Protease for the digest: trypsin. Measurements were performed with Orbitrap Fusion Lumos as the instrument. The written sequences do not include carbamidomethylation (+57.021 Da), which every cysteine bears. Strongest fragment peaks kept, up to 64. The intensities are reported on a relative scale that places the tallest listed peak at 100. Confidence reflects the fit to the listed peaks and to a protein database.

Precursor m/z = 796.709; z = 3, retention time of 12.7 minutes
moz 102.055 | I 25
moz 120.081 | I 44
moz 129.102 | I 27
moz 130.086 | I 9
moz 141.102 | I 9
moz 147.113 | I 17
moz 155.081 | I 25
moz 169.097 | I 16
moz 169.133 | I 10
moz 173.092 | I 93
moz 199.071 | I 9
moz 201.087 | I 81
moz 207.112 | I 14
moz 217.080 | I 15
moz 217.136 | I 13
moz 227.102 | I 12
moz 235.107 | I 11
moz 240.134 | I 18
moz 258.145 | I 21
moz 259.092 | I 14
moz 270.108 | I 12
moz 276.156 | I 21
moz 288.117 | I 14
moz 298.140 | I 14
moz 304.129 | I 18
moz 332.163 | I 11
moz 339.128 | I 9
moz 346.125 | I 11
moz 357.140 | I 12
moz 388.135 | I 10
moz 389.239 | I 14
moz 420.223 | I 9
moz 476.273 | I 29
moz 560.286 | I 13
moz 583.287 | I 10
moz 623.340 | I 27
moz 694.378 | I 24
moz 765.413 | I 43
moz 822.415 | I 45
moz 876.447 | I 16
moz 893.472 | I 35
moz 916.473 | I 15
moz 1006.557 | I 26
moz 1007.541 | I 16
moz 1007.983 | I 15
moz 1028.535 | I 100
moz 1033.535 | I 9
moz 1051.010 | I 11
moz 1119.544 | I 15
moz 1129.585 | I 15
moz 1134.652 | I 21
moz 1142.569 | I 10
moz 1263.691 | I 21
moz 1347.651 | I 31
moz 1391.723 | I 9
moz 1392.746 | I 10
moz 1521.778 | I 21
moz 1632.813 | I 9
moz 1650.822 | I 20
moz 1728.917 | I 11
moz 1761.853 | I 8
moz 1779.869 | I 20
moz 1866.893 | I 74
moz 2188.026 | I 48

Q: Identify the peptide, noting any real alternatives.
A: AESSFSEEEEEKLQAAFSLEK (confidence 0.99)

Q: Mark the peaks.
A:
102.06 → Imm-E
120.08 → Imm-F
129.10 → y1-18
130.09 → y1-17
147.11 → y1
173.09 → a2
199.07 → internal-ES-18
201.09 → b2
207.11 → internal-SF-28
217.08 → internal-ES
235.11 → internal-SF
258.15 → y2-18
259.09 → internal-EE
270.11 → b3-18
276.16 → y2
288.12 → b3
346.13 → internal-SEE
357.14 → b4-18
388.14 → internal-EEE
389.24 → y3
476.27 → y4
623.34 → y5
694.38 → y6
765.41 → y7
876.45 → y8-17
893.47 → y8
1006.56 → y9
1051.01 → y18^2
1134.65 → y10
1263.69 → y11
1392.75 → y12
1521.78 → y13
1632.81 → y14-18
1650.82 → y14
1761.85 → y15-18
1779.87 → y15
1866.89 → y16
2188.03 → y19
Probably mixed in: VSGTVQQLPAVHHVFQPELPAEPAAYWSK, charge 4, m/z 797.42; its peaks: y3 420.22, y4 583.29, y7 822.42, y10 1119.54, b16 1728.92